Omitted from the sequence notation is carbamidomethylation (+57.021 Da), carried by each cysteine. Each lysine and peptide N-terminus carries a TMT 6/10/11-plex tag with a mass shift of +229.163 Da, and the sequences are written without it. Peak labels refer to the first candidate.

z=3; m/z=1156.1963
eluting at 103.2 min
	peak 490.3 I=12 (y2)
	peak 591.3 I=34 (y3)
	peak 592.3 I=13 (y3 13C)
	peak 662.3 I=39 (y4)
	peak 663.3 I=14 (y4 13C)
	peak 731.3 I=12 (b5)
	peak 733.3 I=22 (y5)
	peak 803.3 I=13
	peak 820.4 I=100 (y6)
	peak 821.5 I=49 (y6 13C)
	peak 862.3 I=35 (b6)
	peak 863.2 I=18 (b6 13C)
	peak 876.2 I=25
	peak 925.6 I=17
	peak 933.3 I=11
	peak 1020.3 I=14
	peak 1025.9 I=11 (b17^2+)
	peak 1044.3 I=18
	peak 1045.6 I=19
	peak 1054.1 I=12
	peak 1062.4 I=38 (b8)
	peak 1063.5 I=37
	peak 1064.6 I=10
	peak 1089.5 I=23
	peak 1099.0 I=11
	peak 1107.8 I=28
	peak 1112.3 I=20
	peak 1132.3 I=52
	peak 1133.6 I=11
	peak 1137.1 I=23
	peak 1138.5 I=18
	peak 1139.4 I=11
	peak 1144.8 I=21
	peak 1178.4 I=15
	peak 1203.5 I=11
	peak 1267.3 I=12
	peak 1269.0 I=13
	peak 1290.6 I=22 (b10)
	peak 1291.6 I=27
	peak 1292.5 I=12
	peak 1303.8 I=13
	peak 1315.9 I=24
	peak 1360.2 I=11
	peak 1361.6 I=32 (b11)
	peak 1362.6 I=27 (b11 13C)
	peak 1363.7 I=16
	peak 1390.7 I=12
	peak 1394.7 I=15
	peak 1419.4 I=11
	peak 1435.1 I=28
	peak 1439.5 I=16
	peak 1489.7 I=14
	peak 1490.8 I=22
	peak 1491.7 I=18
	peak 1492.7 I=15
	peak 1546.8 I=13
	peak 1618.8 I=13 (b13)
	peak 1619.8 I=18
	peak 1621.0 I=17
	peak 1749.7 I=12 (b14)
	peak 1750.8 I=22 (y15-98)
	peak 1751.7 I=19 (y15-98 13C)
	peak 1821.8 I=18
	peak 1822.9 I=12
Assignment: SADDLMSIDLAEQMANDS[Phospho]DDSISAATNK
Match confidence: likely, 75%
Alternatives: SADDLMSIDLAEQMANDSDDS[Phospho]ISAATNK, long shot, 20%
Protein match: Double-strand break repair protein MRE11 (MRE11, P49959)
Residues: 541-568
Measured neutral mass: 3465.567 Da

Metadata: The sample comes from Homo sapiens. The sample: strain: HEK293T; material: cells; extract: phosphopeptide enrichment (Fe-NTA); fraction: 5. The digestion used trypsin. The peptide ions were fragmented by CID; the mass spectrometer was Orbitrap Fusion Lumos. Fragment masses are of low resolution, good to about 0.5 m/z.